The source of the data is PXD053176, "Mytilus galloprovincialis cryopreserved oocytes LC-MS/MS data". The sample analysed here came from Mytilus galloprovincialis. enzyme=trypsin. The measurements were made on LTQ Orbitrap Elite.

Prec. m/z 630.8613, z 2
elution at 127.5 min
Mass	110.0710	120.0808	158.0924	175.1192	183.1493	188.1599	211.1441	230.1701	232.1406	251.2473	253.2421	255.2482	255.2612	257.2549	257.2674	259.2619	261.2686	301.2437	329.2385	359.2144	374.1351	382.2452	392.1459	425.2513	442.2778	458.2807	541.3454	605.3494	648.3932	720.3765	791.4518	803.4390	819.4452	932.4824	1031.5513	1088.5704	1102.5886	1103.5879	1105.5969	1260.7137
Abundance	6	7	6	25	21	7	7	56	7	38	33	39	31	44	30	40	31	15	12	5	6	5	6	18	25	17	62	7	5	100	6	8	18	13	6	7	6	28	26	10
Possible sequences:
1. [TMT6plex]-VEFDVPIGR (very strong)
Modifications: a TMT 6/10/11-plex tag on the N-terminus
Molecular formula: C55[13C]4H94N13[15N]O16
Precursor mass error: +0.3 ppm
Bond coverage: 7 of 8
Protein match: Complex I-49kD (MGAL_10B067506, A0A8B6F6I0)
Residues: 320-328
Neutral mass: 1259.708 Da
Order taken from the database: P6-I7
Fragment assignments:
- imm F, 120.0808
- y(1)-NH3+, 158.0924
- y(1)+, 175.1192
- PI-CO internal, 183.1493
- PI internal, 211.1441
- whole tag, 230.1701
- y(2)+, 232.1406
- a(1)+, 301.2437
- b(1)+, 329.2385
- EFD-H2O internal, 374.1351
- EFD internal, 392.1459
- y(4)-NH3+, 425.2513
- y(4)+, 442.2778
- b(2)+, 458.2807
- y(5)+, 541.3454
- b(3)+, 605.3494
- b(4)+, 720.3765
- a(5)+, 791.4518
- y(7)+, 803.4390
- b(5)+, 819.4452
- y(8)+, 932.4824
- p+, 1260.7137